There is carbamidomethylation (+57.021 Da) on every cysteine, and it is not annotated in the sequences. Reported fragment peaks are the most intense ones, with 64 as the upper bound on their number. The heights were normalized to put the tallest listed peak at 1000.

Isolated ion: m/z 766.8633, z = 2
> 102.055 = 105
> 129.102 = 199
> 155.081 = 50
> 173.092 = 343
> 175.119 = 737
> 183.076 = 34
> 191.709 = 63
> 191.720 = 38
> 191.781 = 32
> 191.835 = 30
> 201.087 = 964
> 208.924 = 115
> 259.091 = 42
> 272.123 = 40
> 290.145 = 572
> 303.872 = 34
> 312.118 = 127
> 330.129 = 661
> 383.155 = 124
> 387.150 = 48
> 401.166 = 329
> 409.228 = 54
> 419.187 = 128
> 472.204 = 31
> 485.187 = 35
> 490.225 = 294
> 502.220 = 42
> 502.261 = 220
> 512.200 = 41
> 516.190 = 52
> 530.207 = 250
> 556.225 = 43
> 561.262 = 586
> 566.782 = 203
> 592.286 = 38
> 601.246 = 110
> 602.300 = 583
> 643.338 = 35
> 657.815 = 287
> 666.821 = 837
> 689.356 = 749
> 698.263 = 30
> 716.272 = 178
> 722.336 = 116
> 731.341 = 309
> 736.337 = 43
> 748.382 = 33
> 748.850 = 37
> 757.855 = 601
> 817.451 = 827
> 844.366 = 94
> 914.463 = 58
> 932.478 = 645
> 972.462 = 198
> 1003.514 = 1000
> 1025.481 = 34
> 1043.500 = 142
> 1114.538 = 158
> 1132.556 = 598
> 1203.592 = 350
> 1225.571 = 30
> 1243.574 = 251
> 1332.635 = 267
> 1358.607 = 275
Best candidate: AEQ(+0.98)AEADKKAAEDR
Conf.: 99%
Modifications: deamidation on Q3
Cleavages seen: 13 of 13
From protein: Tropomyosin alpha-1 chain (TPM1, P09493)
Residues: 22-35
Protein's organism: Homo sapiens
Assigned peaks: y9 1003.514 | b2 201.087 | y12++ 666.821 | y7 817.451 | y6 689.356 | y1 175.119 | b3 330.129 | y8 932.478 | precursor-H2O++ 757.855 | y10 1132.556 | y5 561.262 | y11++ 602.300 | y2 290.145 | y11 1203.592 | a2 173.092 | b4 401.166 | y13++ 731.341 | y4 490.225 | y12-H2O++ 657.815 | b13 1358.607 | y12 1332.635 | b12 1243.574 | b5 530.207 | y9++ 502.261 | y10++ 566.782 | b9 972.462 | b7 716.272 | b11 1114.538 | b10 1043.500 | y3 419.187 | b3-H2O 312.118 | b4-H2O 383.155 | y13-H2O++ 722.336 | b6 601.246 | Imm-E 102.055 | b8 844.366 | y8-H2O 914.463 | y7++ 409.228 | internal AEAD 387.150 | internal EQ(+0.98) 259.091 | b5-H2O 512.200 | internal AEA 272.123 | b2-H2O 183.076 | b10-H2O 1025.481 | b7-H2O 698.263 | b12-H2O 1225.571

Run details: Origin (species): Homo sapiens. Conditions of this sample: material: right atrium biopsy; clinical group: mitral valve regurgitation; fraction: 4. Protein cleavage by trypsin. The spectra come from Q Exactive, and fragmentation was by HCD.